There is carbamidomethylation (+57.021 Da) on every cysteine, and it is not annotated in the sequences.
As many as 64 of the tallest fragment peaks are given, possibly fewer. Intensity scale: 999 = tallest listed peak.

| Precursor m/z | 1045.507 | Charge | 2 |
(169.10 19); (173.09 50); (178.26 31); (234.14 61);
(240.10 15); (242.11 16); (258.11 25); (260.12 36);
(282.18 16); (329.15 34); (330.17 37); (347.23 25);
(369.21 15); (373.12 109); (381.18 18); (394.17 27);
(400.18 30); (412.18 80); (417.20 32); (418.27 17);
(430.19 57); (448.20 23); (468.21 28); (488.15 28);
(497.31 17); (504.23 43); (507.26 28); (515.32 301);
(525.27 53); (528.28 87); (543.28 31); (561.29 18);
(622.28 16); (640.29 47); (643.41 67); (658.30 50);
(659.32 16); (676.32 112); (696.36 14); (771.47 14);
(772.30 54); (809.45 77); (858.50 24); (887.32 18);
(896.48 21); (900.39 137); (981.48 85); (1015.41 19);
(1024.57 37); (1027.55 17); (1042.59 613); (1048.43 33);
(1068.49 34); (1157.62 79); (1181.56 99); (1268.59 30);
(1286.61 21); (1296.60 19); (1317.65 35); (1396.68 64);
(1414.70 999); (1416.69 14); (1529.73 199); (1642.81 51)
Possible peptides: {"TASSTLDPCDPSSQKPAISK": 0.99}
Modifications: only the fixed ones
Calculated mass: 2088.9997 Da
Explained intensity: 76%
Bonds covered: 15 of 19
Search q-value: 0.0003
From protein: Ribosomal RNA processing protein 1 homolog B (Rrp1b, Q91YK2)
Position in protein: 549-568
Order not fixed by the main ion series: T1-A2, S4-T5, P11-S12, S19-K20
Ions assigned: [(169.10, "int(PA)"), (173.09, "b2"), (234.14, "y2"), (242.11, "b3-H2O"), (260.12, "b3"), (282.18, "int(PAI)"), (329.15, "b4-H2O"), (330.17, "int(TLD)"), (347.23, "y3"), (369.21, "int(PAIS)"), (373.12, "int(DPC)"), (400.18, "int(PSSQ)"), (417.20, "int(STLD)"), (418.27, "y4"), (430.19, "b5-H2O"), (448.20, "b5"), (488.15, "int(DPCD)"), (497.31, "y5-H2O"), (515.32, "y5"), (528.28, "int(PSSQK)"), (543.28, "b6-H2O"), (561.29, "b6"), (643.41, "y6"), (658.30, "b7-H2O"), (659.32, "y12^2"), (676.32, "b7"), (771.47, "y7"), (858.50, "y8"), (1024.57, "y10-H2O"), (1042.59, "y10"), (1048.43, "b10"), (1157.62, "y11"), (1317.65, "y12"), (1396.68, "y13-H2O"), (1414.70, "y13"), (1529.73, "y14"), (1642.81, "y15")]

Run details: The sample material stems from Mus musculus. Sample details: strain: EGFP-SSC cell line; material: spermatogonial stem cell lysate; treatment: H3S10ph peptide bait; time: 48 h differentiation co-culture; extract: biotin-streptavidin peptide pull-down, on-bead digest. Protease: trypsin. Acquisition was done on Orbitrap Fusion Lumos. The software merged each recognised isotope cluster into one peak at charge 1.